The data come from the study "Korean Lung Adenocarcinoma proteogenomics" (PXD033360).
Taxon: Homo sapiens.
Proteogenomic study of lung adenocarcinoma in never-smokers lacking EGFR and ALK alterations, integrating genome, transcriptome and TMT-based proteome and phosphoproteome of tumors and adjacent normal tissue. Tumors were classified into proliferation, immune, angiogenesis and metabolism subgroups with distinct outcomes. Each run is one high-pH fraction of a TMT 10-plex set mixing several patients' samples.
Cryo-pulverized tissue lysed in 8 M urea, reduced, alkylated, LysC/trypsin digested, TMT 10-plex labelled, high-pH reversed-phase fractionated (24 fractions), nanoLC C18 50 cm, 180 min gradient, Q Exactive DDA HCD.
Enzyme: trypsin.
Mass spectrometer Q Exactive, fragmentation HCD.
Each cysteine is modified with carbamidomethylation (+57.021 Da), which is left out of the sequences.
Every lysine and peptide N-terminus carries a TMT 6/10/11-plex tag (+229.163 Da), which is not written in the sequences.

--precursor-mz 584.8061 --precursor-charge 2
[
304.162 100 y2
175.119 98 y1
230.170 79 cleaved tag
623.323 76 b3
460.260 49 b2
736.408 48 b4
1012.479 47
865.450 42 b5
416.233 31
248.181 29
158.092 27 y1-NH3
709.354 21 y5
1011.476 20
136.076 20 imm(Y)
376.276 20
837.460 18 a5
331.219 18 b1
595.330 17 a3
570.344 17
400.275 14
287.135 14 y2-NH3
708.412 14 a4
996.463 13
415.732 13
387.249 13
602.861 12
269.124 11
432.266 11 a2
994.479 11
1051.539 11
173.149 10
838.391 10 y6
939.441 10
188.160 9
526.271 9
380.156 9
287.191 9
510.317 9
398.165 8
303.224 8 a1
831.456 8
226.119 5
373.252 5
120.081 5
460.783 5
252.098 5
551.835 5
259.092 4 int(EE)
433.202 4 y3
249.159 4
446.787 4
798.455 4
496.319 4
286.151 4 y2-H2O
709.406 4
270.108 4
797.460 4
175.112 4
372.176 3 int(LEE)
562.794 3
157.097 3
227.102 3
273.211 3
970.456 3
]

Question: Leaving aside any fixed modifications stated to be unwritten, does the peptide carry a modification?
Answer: Modifications to report: none.

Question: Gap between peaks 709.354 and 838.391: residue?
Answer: The gap comes to 129.037. The residue that fits is glutamate (E), residue mass 129.043.

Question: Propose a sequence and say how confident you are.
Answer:
1) TEYLEER | 0.98

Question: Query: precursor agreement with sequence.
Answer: Error +0.2 ppm vs. calculated m/z 584.8060.